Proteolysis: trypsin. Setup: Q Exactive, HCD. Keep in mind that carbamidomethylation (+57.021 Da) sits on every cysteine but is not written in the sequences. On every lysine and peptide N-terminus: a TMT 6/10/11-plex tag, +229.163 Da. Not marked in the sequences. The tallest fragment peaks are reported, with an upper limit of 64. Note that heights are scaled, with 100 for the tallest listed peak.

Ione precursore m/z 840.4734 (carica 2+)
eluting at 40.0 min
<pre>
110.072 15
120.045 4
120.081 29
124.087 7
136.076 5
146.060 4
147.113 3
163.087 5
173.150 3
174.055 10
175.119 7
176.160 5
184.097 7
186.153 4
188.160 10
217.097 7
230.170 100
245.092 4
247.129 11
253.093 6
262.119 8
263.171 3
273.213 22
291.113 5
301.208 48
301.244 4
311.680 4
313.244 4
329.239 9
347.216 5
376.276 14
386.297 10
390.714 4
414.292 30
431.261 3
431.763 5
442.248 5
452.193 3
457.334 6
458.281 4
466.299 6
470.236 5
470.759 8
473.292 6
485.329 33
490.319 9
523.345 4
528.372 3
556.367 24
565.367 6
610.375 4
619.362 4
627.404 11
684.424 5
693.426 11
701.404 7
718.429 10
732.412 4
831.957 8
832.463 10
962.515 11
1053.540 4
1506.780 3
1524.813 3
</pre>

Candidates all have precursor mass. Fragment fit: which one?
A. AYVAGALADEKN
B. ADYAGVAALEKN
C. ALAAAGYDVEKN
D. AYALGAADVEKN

Option: C; peptide: ALAAAGYDVEKN. The matched b and y ions number 3 for A, 3 for B, 11 for C and 5 for D.

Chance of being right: 0.99
Ion assignments: 490.319 (y2) | 619.362 (y3) | 718.429 (y4) | 1053.540 (y7) | 301.208 (b1) | 414.292 (b2) | 485.329 (b3) | 556.367 (b4) | 627.404 (b5) | 684.424 (b6) | 962.515 (b8) | 473.292 (y2-17) | 701.404 (y4-17) | 273.213 (a1) | 386.297 (a2) | 457.334 (a3) | 528.372 (a4) | 831.957 (precursor-17^2+) | 136.076 (Imm-Y) | 230.170 (whole tag) | 832.463 (precursor-17^2+ M+1)